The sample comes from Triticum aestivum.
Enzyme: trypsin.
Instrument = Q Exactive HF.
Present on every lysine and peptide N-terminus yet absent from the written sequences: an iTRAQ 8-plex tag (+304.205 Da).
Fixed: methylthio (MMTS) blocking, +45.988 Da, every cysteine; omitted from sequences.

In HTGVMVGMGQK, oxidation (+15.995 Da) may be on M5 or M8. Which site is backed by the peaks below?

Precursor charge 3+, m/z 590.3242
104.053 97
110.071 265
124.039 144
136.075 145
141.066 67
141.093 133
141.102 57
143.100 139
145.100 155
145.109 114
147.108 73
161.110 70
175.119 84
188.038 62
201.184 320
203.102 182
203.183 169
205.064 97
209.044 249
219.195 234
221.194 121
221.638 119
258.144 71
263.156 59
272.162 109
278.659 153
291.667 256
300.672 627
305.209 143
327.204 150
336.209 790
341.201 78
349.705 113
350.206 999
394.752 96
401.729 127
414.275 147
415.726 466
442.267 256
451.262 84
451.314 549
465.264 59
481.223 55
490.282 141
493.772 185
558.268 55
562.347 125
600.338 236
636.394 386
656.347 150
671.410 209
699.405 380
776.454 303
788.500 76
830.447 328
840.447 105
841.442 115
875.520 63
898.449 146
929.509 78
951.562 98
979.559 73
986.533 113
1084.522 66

The signal assigned to b5++ at 415.726, b7++ at 493.772 and b5 at 830.447 is compatible with M8 and not with M5. M8 carries the modification: HTGVMVGM[+15.9949]GQK.

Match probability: 0.99
Fragment annotation: 104.053 [imm M], 110.071 [imm H], 205.064 [int. GM[+15.9949]], 221.638 [b1++], 258.144 [int. TGV], 263.156 [b2-H2O++], 272.162 [b2++], 291.667 [b3-H2O++], 300.672 [b3++], 305.209 [intact tag], 341.201 [b4-H2O++], 350.206 [b4++], 414.275 [a1], 415.726 [b5++], 442.267 [b1], 451.314 [y1], 465.264 [b6++], 493.772 [b7++], 562.347 [y2-NH3], 600.338 [b3], 636.394 [y3], 671.410 [a4], 699.405 [b4], 776.454 [y5-CH4SO], 830.447 [b5], 840.447 [y5], 875.520 [y6-CH4SO], 929.509 [b6], 986.533 [b7]